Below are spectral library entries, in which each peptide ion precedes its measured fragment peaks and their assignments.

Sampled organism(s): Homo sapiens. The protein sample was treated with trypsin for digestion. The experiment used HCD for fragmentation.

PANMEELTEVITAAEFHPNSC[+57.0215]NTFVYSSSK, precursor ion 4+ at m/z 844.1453
```text
101.07/19%
102.06/24% [imm E]
110.07/17% [imm H]
120.08/64% [imm F]
129.10/11% [y1-H2O]
130.09/10% [y1-NH3]
136.08/20% [imm Y]
147.11/22% [y1]
159.09/9%
169.10/14% [b2]
185.13/6%
197.13/14%
201.12/11%
226.12/13%
231.10/6%
234.15/6% [y2]
251.10/6%
278.15/6%
283.14/6% [b3]
408.21/12% [y4]
434.70/22%
499.22/15%
516.80/27%
543.23/6% [b5]
557.76/9%
571.27/20% [y5]
587.23/10%
615.33/6%
642.00/6%
642.34/11%
650.12/13%
650.38/19%
650.63/24%
657.30/11%
670.34/11% [y6]
671.40/18%
671.89/33%
672.27/20% [b6]
677.35/20%
677.86/15%
679.37/11%
720.42/12%
720.93/17%
728.41/25%
728.90/14%
785.35/17% [b7]
792.09/6%
796.98/40%
803.58/6%
808.63/18%
808.87/19%
814.37/12% [y14^2]
822.95/44%
828.43/13%
828.75/12%
836.42/12%
837.40/6%
851.06/12%
858.46/6%
868.39/13% [b8-H2O]
868.98/6%
869.48/10%
871.45/17%
881.99/9%
886.41/6% [b8]
888.40/13%
898.47/12%
903.47/20%
931.48/14%
933.46/6%
941.49/13%
942.01/10%
942.50/16%
951.49/11%
962.48/12%
975.48/11%
977.49/16%
987.93/36% [y17^2]
992.50/14%
997.43/14% [b9-H2O]
1014.46/6% [y18-H2O^2]
1015.44/33% [b9]
1023.47/35% [y18^2]
1023.95/17%
1028.50/12%
1032.59/100%
1034.58/15%
1065.46/11% [y19-NH3^2]
1073.98/61% [y19^2]
1077.83/44%
1079.48/15%
1093.57/6%
1114.52/18% [b10]
1130.52/27% [y20^2]
1276.58/12%
1353.69/15%
1354.70/15%
1490.66/25% [y13]
1616.73/10%
2862.60/18%
```
Confidence: 99%

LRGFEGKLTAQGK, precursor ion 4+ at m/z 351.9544
```text
120.08/35% [imm F]
123.12/8%
129.10/89% [y1-H2O]
130.05/7%
130.09/16% [y1-NH3]
136.08/13%
143.09/14%
147.11/12% [y1]
158.09/6% [y3-NH3^2]
167.12/8%
168.08/5%
169.10/5%
177.10/14%
186.12/27% [y2-H2O]
187.11/5% [y2-NH3]
191.08/5%
193.14/33%
195.09/7%
200.10/5% [int. AQ]
204.13/43% [y2]
215.14/5% [int. LT]
223.65/100%
231.16/5%
242.12/6%
253.17/29% [b2-NH3]
260.14/7%
270.19/11% [b2]
272.17/9%
274.98/10%
281.20/6%
288.17/13%
295.01/20%
297.16/6%
299.21/6%
305.99/14%
314.18/20% [y3-H2O]
315.17/61% [y3-NH3]
317.88/20%
322.15/3%
322.19/4%
327.21/14% [b3]
332.19/12% [y3]
333.16/9%
333.20/36%
334.73/6%
334.94/6%
341.67/5%
345.24/9%
368.19/12%
382.24/5%
386.21/7%
392.23/6%
392.74/3% [y8-H2O^2]
393.23/8% [y8-NH3^2]
394.72/6% [b7^2]
401.74/17% [y8^2]
403.23/19% [y4]
409.23/3%
410.24/13%
414.23/5% [int. LTAQ]
419.56/5%
425.24/8%
425.57/9%
431.24/11% [y12^3]
436.24/9%
442.26/17% [b8-H2O^2]
446.29/24% [a4]
448.74/12%
451.21/6%
451.27/6% [b8^2]
456.30/6%
457.26/23% [b4-NH3]
466.27/6% [y9^2]
474.28/48% [b4]
483.29/5%
487.25/11% [y5-NH3]
487.79/11%
490.24/7% [int. RGFE]
492.79/6% [b9-H2O^2]
493.28/8% [b9-NH3^2]
496.26/21%
501.79/13% [b9^2]
504.28/35% [y5]
511.29/5%
523.31/4%
528.30/5% [b10-H2O^2]
537.31/9% [b10^2]
545.82/7%
547.27/8%
582.32/5%
585.37/23%
599.35/6% [y6-H2O]
600.34/9% [y6-NH3]
603.33/11% [b5]
617.36/37% [y6]
660.35/12% [b6]
677.37/23%
682.34/9%
788.44/11% [b7]
871.47/5%
```
Confidence: 99%

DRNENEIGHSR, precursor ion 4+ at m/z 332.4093
```text
102.06/26% [imm E]
110.07/40% [imm H]
112.09/7% [imm R-NH3]
122.07/4%
129.07/6%
129.10/6%
130.05/4%
130.09/4%
136.04/4%
141.10/11%
144.07/5%
147.11/6%
156.10/9%
158.09/4% [y1-NH3]
167.09/11% [int. GH-CO]
175.12/36% [y1]
178.06/8%
181.06/6%
183.11/7%
184.10/3%
189.09/6%
191.10/6% [y3-H2O^2]
195.09/19% [int. GH]
197.13/16%
198.09/3%
199.07/5%
200.11/40% [y3^2]
201.12/77%
211.10/17%
215.14/12%
216.10/7% [int. NE-CO]
217.08/3%
219.61/12% [y4-H2O^2]
225.12/4%
226.08/8% [int. NE-H2O]
228.62/100% [y4^2]
233.61/4%
234.14/3%
235.60/3%
239.11/9%
244.09/7% [int. NE]
245.12/3% [y2-NH3]
254.12/4% [b2-H2O]
255.11/28% [b2-NH3]
262.15/49% [y2]
266.64/17%
271.15/4% [int. RN]
272.14/24% [b2]
275.65/29%
277.12/5%
282.12/4% [int. GHS]
285.16/18% [y5^2]
289.15/3%
290.15/4%
297.15/4%
310.11/3%
312.18/9%
313.15/3%
316.62/5%
317.16/11%
326.17/19%
329.65/3%
340.68/35% [y6-H2O^2]
341.18/8%
344.66/5%
354.14/3%
354.67/3%
357.15/8%
358.18/8% [a3]
365.67/5%
366.16/5%
368.18/3%
369.15/4% [b3-NH3]
374.68/19%
383.68/38%
386.18/28% [b3]
387.16/15%
389.19/3%
389.68/3%
391.21/3%
396.51/6%
398.19/5% [y7-NH3^2]
399.21/16% [y3]
402.19/4%
403.18/4%
405.17/6%
413.23/31%
423.20/3%
438.22/3% [y4-H2O]
439.20/4% [y4-NH3]
456.23/81% [y4]
466.22/5%
487.23/8% [a4]
497.21/3% [b4-H2O]
515.22/15% [b4]
550.28/10%
569.32/12% [y5]
579.30/3%
629.26/4% [b5]
654.25/3%
```
Confidence: 99%

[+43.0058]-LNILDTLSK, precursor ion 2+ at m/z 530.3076
```text
145.06/4%
147.11/13% [y1]
147.12/1%
157.10/41% [b1]
157.13/2%
167.08/2%
172.94/1%
173.06/15%
173.09/2%
173.13/2% [int. LS-CO]
175.12/2%
183.11/8% [int. LS-H2O]
187.14/3% [int. TL-CO]
198.39/1%
199.18/2% [int. IL-CO]
200.14/13% [int. NI-CO]
201.12/3% [int. LS]
211.11/3%
212.10/4%
215.14/2% [int. TL]
216.13/2% [y2-H2O]
217.08/3% [int. DT]
219.13/12%
219.93/4%
227.18/2% [int. IL]
228.13/39% [int. NI]
229.12/3% [int. LD]
229.15/4%
234.14/25% [y2]
240.13/2%
254.11/3% [b2-NH3]
256.09/8%
258.15/2%
260.20/4%
267.55/3%
267.58/2%
271.14/49% [b2]
272.17/3%
274.10/2%
284.16/2% [int. TLS-H2O]
296.17/2%
296.20/12%
299.13/2%
302.17/2% [int. TLS]
312.16/7% [int. LDT-H2O]
314.15/2%
319.16/2%
322.17/3%
327.13/10%
330.17/14% [int. LDT]
339.20/7%
341.22/10% [int. NIL]
342.20/4% [int. ILD]
345.14/3%
347.23/11% [y3]
353.03/2%
356.23/7% [a3]
359.17/3%
373.28/3%
384.22/10% [b3]
409.28/8%
425.24/3%
443.25/3% [int. ILDT]
448.28/24% [y4]
502.32/8%
512.28/2%
539.28/3%
557.29/4%
560.38/12%
560.46/3%
563.30/63% [y5]
587.32/2%
598.37/2%
601.39/18%
670.39/3%
674.39/2%
676.39/100% [y6]
688.39/3%
700.40/3%
714.48/17%
741.19/2%
785.51/10%
789.47/39% [y7]
841.47/2%
847.47/3%
848.46/3%
886.51/10%
887.52/3%
903.52/48% [y8]
1008.61/2%
1008.84/3%
1094.05/3%
```
Confidence: 99%

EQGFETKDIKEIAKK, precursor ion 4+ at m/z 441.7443
```text
100.08/2%
101.07/5% [imm Q]
102.06/13% [a1]
110.07/9%
112.09/2%
115.09/2%
120.08/47% [imm F]
129.07/26%
129.10/100% [y1-H2O]
130.09/15% [y1-NH3]
136.08/7%
147.11/16% [y1]
155.08/2%
155.12/2%
157.08/2%
170.97/3%
175.12/10%
176.77/1%
177.10/21%
184.99/1%
185.09/2%
191.36/1%
195.08/6%
197.13/2%
199.18/2%
200.14/10%
201.12/2%
203.10/2%
205.10/2%
212.10/7%
213.09/2%
213.12/1%
215.14/5%
223.07/5%
224.87/3%
230.15/2%
231.10/2%
234.61/1%
240.10/13% [b2-H2O]
240.14/2%
244.13/2%
246.10/1%
249.12/2%
257.20/2% [y2-H2O]
258.15/2%
258.85/2%
272.67/2%
275.21/6% [y2]
277.12/2%
283.14/2%
290.63/1%
297.12/2% [b3-H2O]
299.14/3%
303.21/2%
318.80/1%
321.65/2%
345.18/6% [int. TKD]
346.24/6% [y3]
358.73/2%
387.10/2%
399.17/9%
402.72/2%
406.27/2% [y7-H2O^2]
415.28/9% [y7^2]
456.21/8%
459.33/6% [y4]
461.75/6%
464.20/1%
474.22/2% [int. ETKD]
497.28/7%
533.96/2%
539.97/2%
540.64/2%
554.23/2%
563.37/6%
570.36/3% [y5-H2O]
571.26/5%
571.35/2% [y5-NH3]
586.36/2%
587.37/4% [y10^2]
588.37/15% [y5]
614.30/2%
635.31/2%
642.32/2%
642.89/5% [y11-H2O^2]
643.88/2%
652.38/2%
674.40/1%
678.31/3%
692.41/8%
696.00/1%
716.46/5% [y6]
725.34/2%
789.34/5%
821.45/5%
902.76/1%
922.50/7%
923.47/2%
944.58/2% [y8]
993.53/2%
```
Confidence: 99%